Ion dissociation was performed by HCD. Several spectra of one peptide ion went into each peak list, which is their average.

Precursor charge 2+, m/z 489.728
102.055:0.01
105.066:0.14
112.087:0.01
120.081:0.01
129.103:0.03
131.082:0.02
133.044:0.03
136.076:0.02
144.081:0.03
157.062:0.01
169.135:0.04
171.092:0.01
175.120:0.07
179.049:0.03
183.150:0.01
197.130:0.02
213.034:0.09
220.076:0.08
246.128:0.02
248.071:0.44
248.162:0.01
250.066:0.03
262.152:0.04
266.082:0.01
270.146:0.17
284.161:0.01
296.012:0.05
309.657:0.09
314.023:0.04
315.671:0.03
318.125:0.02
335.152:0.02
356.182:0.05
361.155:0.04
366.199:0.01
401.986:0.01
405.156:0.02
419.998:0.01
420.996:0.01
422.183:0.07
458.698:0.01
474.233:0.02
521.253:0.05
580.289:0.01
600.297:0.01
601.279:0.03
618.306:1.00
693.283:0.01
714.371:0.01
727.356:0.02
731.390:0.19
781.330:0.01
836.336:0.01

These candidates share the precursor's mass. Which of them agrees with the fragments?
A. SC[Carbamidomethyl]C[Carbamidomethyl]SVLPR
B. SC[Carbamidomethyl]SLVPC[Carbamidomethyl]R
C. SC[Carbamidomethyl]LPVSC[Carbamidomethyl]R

It's C: SC[Carbamidomethyl]LPVSC[Carbamidomethyl]R.

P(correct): 0.99
Ion assignments: 618.306: y5+ | 248.071: b2+ | 731.390: y6+ | 309.657: y5++ | 220.076: a2+ | 422.183: y3+ | 175.120: y1+ | 521.253: y4+ | 361.155: b3+ | 169.135: int. PV-CO | 601.279: y5-NH3+ | 133.044: C(cam) immonium | 405.156: y3-NH3+ | 197.130: int. PV | 335.152: y2+ | 318.125: y2-NH3+ | 366.199: y6++ | 284.161: int. PVS | 600.297: y5-H2O+ | 112.087: R-NH3 immonium